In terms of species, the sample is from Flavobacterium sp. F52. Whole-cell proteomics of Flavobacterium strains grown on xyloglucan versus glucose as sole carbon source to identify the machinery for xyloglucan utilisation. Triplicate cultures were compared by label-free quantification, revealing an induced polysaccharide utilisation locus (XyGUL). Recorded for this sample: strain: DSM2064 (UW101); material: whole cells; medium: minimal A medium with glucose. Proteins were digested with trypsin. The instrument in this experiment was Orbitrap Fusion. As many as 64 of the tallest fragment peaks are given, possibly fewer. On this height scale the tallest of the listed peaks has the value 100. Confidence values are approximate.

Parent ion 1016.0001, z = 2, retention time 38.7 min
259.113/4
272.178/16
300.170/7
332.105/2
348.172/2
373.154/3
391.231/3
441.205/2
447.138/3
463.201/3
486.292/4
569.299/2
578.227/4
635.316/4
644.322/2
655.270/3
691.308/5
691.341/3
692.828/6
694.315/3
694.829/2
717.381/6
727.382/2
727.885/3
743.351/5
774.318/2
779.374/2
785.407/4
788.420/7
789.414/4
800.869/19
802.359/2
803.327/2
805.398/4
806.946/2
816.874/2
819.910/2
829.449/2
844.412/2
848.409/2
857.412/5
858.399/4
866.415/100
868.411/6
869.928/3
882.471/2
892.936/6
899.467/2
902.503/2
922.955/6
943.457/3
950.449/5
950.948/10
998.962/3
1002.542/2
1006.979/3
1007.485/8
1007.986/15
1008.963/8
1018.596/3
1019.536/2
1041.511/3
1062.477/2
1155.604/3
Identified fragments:
m/z 272.178: a2
m/z 300.170: b2
m/z 332.105: DDT internal
m/z 348.172: y3
m/z 441.205: PNTQ internal
m/z 463.201: y4
m/z 578.227: y5
m/z 691.308: y6
m/z 727.382: b12 2+
m/z 727.885: b12 2+ isotope
m/z 857.412: y15-H2O 2+
m/z 866.415: y15 2+
m/z 892.936: b15 2+
m/z 922.955: y16 2+
m/z 950.449: b16 2+
m/z 950.948: b16 2+ isotope
m/z 1006.979: parent-H2O 2+
m/z 1007.485: parent-NH3 2+
m/z 1007.986: parent-NH3 2+ isotope
m/z 1062.477: y9
Shortlist:
- WIPNTQTKEELLDDTDI (confident, 99%)
Chemical formula: C89H139N21O33
Mass error: +0.6 ppm
Cleavages seen: 9 of 16
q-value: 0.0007
Order taken from the database: P3-K8, E9-L11